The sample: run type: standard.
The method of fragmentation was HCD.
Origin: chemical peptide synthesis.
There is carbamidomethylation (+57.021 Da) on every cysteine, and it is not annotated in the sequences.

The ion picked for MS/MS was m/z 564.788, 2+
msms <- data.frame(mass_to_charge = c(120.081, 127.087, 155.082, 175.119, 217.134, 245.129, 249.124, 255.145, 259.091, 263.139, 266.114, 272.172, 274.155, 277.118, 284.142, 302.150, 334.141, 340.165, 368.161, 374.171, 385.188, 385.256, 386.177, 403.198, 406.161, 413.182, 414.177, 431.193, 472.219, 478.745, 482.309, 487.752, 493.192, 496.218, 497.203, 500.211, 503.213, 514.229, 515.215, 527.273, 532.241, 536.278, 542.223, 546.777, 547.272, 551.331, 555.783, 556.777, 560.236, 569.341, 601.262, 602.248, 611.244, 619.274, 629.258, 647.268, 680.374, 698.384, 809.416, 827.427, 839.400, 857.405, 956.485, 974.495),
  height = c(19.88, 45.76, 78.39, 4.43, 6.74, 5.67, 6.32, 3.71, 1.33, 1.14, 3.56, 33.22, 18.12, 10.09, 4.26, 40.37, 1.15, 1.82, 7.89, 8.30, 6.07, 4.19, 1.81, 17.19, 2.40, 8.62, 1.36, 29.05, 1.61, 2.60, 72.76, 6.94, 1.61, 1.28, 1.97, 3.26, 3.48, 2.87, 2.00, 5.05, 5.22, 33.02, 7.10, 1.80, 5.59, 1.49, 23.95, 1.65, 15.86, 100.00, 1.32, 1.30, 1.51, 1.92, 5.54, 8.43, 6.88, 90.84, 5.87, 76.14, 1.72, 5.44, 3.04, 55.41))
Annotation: y1 at 175.119; y2 at 272.172; y3 at 385.256; y4 at 482.309; y5 at 569.341; y6 at 698.384; y7 at 827.427; y8 at 974.495; y8^2 at 487.752; y9^2 at 536.278; b2 at 155.082; b3 at 302.150; b4 at 431.193; b5 at 560.236; b6 at 647.268; b8 at 857.405; y2-NH3 at 255.145; y5-H2O at 551.331; y6-H2O at 680.374; y7-H2O at 809.416; y8-H2O at 956.485; y8-H2O^2 at 478.745; y9-H2O^2 at 527.273; b3-H2O at 284.142; b4-H2O at 413.182; b5-H2O at 542.223; b6-H2O at 629.258; b8-H2O at 839.400; a2 at 127.087; a3 at 274.155; a4 at 403.198; a5 at 532.241; a6 at 619.274; parent-H2O^2 at 555.783; internal-PF-CO at 217.134; internal-PF at 245.129; internal-FE-CO at 249.124; internal-EE at 259.091; internal-FE at 277.118; internal-PFE at 374.171; internal-FEE at 406.161; internal-FEES at 493.192; internal-PFEE at 503.213; imm(F) at 120.081
Potential peptides:
1. GPFEESPLPR (confidence 0.99)
Modified residues: none
Chemical formula: C51H77N13O16
Precursor neutral mass: 1127.561 Da